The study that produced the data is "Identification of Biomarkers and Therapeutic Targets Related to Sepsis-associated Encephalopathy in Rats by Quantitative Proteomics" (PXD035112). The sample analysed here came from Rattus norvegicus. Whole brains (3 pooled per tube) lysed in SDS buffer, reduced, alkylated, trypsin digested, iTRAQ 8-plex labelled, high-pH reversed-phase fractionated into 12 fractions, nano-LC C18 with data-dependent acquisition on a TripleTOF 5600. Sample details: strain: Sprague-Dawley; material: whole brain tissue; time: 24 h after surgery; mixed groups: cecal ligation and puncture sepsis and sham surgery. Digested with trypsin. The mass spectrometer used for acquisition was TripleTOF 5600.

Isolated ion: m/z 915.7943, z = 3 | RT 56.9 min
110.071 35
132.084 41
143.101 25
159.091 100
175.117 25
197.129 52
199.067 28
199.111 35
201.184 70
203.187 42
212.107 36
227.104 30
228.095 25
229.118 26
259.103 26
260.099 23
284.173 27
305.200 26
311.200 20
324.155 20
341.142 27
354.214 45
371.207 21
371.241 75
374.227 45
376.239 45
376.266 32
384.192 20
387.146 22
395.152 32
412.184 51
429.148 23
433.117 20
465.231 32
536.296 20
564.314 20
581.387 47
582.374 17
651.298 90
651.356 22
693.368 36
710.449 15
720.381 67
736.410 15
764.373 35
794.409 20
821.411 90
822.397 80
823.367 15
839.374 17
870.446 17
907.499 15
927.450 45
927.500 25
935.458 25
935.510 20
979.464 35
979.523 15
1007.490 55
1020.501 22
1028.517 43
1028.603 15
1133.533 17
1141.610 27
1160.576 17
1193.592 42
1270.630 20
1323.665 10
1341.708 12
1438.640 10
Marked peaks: {"y1 +R": 175.117, "y3 +PV": 371.241, "y5 +PI": 581.387, "y7 +C[+57.0215]E": 870.446, "y9 +TG": 1028.517, "y10 +L": 1141.610, "y11 +E": 1270.630, "y12 +A": 1341.708, "b3 +[+304.2054]-AC[+57.0215]D": 651.298, "b5 +LG": 821.411, "b6 +W": 1007.490, "b7 +W": 1193.592, "y3-NH3": 354.214, "y12-H2O": 1323.665, "int(PNAE)": 412.184, "imm(W)": 159.091}
Likeliest peptide: [+304.2054]-AC[+57.0215]DLGWWPNAELTGC[+57.0215]EPIPVR (99%)
Mods: an iTRAQ 8-plex tag on the N-terminus, carbamidomethylation on C2 and carbamidomethylation on C15 | Chemical formula: C115[13C]7H185N32[15N]O35S2 | Monoisotopic mass: 2744.3357 Da | Precursor mass error: +9.2 ppm | Cleavages seen: 12 of 20 | Protein: Metabotropic glutamate receptor 1 (Grm1, P23385) | Organism: Rattus norvegicus | Observed mass: 2744.361 Da